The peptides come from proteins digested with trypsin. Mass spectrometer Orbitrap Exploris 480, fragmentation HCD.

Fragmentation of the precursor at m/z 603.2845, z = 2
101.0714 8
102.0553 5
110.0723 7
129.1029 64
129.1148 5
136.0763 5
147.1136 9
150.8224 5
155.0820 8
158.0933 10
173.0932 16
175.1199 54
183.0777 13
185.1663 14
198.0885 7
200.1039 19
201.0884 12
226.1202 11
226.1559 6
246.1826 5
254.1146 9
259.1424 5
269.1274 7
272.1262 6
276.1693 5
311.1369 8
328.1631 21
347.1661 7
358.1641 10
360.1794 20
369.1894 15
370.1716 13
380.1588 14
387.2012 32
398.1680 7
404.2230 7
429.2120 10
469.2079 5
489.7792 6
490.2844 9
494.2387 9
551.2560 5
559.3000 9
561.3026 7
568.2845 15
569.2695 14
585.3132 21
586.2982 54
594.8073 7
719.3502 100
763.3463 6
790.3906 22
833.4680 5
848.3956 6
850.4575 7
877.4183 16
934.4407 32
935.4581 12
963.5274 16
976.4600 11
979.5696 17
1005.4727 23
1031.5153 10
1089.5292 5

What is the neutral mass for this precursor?
Mass (neutral) 1204.554 Da, computed as (m/z − 1.00728) × 2.

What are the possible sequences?
1. EAAGSAPQFGDR | high

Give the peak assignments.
{"101.0714": "Imm-Q", "102.0553": "a1", "129.1148": "Imm-R", "158.0933": "y1-NH3", "173.0932": "a2", "175.1199": "y1", "183.0777": "b2-H2O", "200.1039": "int(AAG)", "201.0884": "b2", "226.1202": "int(PQ)", "254.1146": "b3-H2O", "272.1262": "b3", "311.1369": "b4-H2O", "347.1661": "y3", "360.1794": "y6^2+", "398.1680": "b5-H2O", "469.2079": "b6-H2O", "494.2387": "y4", "719.3502": "y6", "790.3906": "y7", "877.4183": "y8", "934.4407": "y9", "1005.4727": "y10"}

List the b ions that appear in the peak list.
b2 and b3.

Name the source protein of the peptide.
Delta-aminolevulinic acid dehydratase (DEACI_2420, A0A8S0WGB8), residues 205 to 216.

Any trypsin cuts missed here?
Zero.